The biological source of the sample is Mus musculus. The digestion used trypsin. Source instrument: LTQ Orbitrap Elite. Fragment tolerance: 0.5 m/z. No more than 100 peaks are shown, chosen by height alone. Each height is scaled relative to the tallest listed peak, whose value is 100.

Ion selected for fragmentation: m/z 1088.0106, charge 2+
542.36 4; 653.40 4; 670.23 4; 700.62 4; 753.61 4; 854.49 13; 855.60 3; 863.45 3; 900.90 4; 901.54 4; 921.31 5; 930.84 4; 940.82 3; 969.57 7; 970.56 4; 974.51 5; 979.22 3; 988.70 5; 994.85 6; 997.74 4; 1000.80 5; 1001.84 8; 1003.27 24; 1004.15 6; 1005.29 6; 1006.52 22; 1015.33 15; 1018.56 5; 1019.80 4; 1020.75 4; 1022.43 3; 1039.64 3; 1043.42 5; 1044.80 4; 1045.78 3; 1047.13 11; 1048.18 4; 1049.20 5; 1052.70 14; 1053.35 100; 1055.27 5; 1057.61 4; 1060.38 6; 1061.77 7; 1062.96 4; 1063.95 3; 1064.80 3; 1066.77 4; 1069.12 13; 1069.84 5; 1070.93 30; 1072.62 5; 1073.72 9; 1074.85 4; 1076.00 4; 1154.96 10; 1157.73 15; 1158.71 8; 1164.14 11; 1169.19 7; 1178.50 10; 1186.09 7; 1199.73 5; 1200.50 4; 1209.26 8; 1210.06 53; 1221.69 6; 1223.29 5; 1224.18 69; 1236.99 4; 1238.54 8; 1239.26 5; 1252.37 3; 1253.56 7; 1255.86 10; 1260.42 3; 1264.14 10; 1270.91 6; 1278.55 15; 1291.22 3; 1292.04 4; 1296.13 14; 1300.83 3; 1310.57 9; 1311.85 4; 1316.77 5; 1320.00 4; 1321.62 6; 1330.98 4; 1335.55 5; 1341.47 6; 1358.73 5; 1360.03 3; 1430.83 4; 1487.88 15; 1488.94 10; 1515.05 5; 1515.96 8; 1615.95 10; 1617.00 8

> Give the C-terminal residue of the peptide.
Q, that is, glutamine.

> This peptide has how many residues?
Number of residues: 22.

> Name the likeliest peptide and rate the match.
GIGFGQGAGC(cam)LSTDTGEHLGLQ, probability 0.99

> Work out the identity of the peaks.
542.36 b6-H2O, 753.61 y7, 854.49 y8, 855.60 y8 13C, 969.57 y9, 970.56 y9 13C, 1003.27 y20 2+, 1015.33 b21 2+, 1018.56 b11, 1052.70 y10-H2O, 1157.73 y11, 1158.71 y11 13C, 1430.83 y13, 1487.88 y14, 1488.94 y14 13C, 1615.95 y16, 1617.00 y16 13C

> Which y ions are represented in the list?
y7, y8, y9, y11, y13, y14, y16 and y20.

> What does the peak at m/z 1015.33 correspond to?
Ion b21 2+ is the peak at m/z 1015.33: the first 21 residues (GIGFGQGAGCLSTDTGEHLGL), charge 2+.

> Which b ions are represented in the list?
b11 and b21.